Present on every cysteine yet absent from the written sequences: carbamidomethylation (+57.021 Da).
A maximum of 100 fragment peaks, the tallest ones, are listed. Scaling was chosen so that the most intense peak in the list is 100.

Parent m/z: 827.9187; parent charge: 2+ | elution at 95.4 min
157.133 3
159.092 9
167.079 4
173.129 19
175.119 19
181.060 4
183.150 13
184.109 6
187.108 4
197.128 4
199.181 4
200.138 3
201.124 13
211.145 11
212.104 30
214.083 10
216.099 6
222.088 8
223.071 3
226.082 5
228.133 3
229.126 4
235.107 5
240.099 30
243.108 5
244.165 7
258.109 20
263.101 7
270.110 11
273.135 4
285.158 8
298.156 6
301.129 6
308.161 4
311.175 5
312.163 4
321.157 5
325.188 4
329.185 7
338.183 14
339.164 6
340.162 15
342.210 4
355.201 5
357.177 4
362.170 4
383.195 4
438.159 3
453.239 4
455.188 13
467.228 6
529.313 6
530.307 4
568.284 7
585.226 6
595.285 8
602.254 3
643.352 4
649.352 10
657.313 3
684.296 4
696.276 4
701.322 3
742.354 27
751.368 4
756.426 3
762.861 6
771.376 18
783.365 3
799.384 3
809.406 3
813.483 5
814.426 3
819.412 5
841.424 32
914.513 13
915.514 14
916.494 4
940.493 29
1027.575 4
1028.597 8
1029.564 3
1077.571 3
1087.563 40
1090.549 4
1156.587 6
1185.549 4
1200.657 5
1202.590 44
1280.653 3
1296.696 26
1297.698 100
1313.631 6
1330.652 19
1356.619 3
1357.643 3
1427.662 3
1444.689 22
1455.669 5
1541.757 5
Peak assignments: 175.12: y1, 183.15: a2, 211.15: b2, 308.16: b3-17, 321.16: y2-17, 325.19: b3, 338.18: y2, 340.16: int(PNQ), 362.17: int(DFV), 455.19: int(PNQD), 467.23: y3, 595.29: y4, 657.31: y10-17^2, 742.35: y5, 762.86: y12-17^2, 771.38: y12^2, 819.41: precursor-17^2, 841.42: y6, 940.49: y7, 1087.56: y8, 1202.59: y9, 1313.63: y10-17, 1330.65: y10, 1427.66: y11-17, 1444.69: y11, 1541.76: y12
Peptide: IPNQDFVVFQEYR, firm
PTMs: none | Elemental formula: C77H111N19O22 | Theoretical neutral mass: 1653.8151 Da | Precursor mass error: +4.7 ppm | Cleavages seen: 12 of 12 | Protein match: Transferrin (692564, O97158) | Residues: 85-97 | Protein's organism: Bombyx mori

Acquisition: Species sampled: Bombyx mori. Experimental condition: material: whole animal; time: pupa, day 3 post-pupation; stage: pupa. The enzyme used for digestion was trypsin. Instrument: Orbitrap Exploris 480; fragmentation: HCD.